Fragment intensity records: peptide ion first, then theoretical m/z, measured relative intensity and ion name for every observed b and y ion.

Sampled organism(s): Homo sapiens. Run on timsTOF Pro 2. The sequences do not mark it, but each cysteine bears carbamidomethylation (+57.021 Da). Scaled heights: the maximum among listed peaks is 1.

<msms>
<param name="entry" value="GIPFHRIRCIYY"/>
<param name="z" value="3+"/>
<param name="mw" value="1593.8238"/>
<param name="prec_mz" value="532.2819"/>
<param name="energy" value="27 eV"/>
<mass_to_charge>712.866 522.276 590.806 707.382 887.444 664.340 345.145 708.394 1043.546</mass_to_charge>
<intensity>1.000 0.363 0.347 0.304 0.264 0.227 0.219 0.213 0.168</intensity>
<ion>"y10++" "y7++" "y8++" "b11++" "y6" "y9++" "y2" "b6" "y7"</ion>
</msms>

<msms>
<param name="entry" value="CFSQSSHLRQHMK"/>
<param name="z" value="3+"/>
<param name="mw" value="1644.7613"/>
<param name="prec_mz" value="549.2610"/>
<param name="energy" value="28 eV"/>
<mass_to_charge>543.271 626.322 562.293 812.456 669.838 518.777 684.815 699.372</mass_to_charge>
<intensity>1.000 0.897 0.753 0.562 0.527 0.404 0.356 0.267</intensity>
<ion>"y4" "y10++" "y9++" "y6" "y11++" "y8++" "b11++" "y5"</ion>
</msms>

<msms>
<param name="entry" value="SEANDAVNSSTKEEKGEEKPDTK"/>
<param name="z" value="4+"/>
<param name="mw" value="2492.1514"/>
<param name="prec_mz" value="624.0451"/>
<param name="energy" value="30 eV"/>
<mass_to_charge>709.362 953.474 248.160 460.240 846.918 402.162 903.939 988.992 903.442 588.226 1031.537 1046.506</mass_to_charge>
<intensity>1.000 0.921 0.827 0.819 0.779 0.708 0.685 0.662 0.630 0.417 0.307 0.268</intensity>
<ion>"y12++" "y17++" "y2" "y4" "y15++" "b4" "y16++" "y18++" "y8" "b6" "y9" "y19++"</ion>
</msms>

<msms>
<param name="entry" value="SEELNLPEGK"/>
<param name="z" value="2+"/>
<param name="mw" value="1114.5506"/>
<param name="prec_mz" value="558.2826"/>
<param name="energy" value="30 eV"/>
<mass_to_charge>430.230 899.483 217.082 657.357 770.441 912.431 573.251 346.124 204.134 543.314 459.209 686.336 333.177</mass_to_charge>
<intensity>1.000 0.766 0.595 0.572 0.572 0.527 0.487 0.478 0.455 0.432 0.284 0.198 0.176</intensity>
<ion>"y4" "y8" "b2" "y6" "y7" "b8" "b5" "b3" "y2" "y5" "b4" "b6" "y3"</ion>
</msms>

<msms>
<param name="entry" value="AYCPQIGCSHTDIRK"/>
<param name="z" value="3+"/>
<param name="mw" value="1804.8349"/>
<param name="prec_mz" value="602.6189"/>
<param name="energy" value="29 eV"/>
<mass_to_charge>706.359 786.375 537.261 632.373 235.108 395.138 416.298 593.803 1073.516</mass_to_charge>
<intensity>1.000 0.476 0.323 0.298 0.258 0.223 0.207 0.199 0.191</intensity>
<ion>"y12++" "y13++" "y9++" "y5" "b2" "b3" "y3" "y10++" "y9"</ion>
</msms>

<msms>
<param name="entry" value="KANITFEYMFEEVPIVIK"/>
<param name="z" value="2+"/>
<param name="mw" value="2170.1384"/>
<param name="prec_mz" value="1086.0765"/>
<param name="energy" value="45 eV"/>
<mass_to_charge>528.314 1073.624 569.402 1098.529 967.488 1496.771 1374.640 926.556 675.382 804.425 1367.728 668.471</mass_to_charge>
<intensity>1.000 0.838 0.729 0.729 0.622 0.522 0.478 0.469 0.450 0.324 0.243 0.198</intensity>
<ion>"b5" "y9" "y5" "b9" "b8" "y12" "b11" "y8" "b6" "b7" "y11" "y6"</ion>
</msms>

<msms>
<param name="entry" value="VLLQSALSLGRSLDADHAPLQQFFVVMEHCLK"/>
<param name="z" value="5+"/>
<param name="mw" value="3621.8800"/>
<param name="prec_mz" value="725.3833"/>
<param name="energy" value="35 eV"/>
<mass_to_charge>581.791 458.723 420.228 924.502 508.257 1093.600 888.452 916.438 686.329 1143.046 727.422 923.971 817.370 1015.506 783.384 557.286 1162.575 1225.726</mass_to_charge>
<intensity>1.000 0.804 0.671 0.665 0.646 0.646 0.633 0.607 0.576 0.525 0.513 0.506 0.487 0.374 0.348 0.291 0.272 0.057</intensity>
<ion>"y9++" "y7++" "y3" "b18++" "y8++" "b21++" "y14++" "y7" "y5" "y19++" "b14++" "y15++" "y6" "y8" "y12++" "y4" "y9" "b12"</ion>
</msms>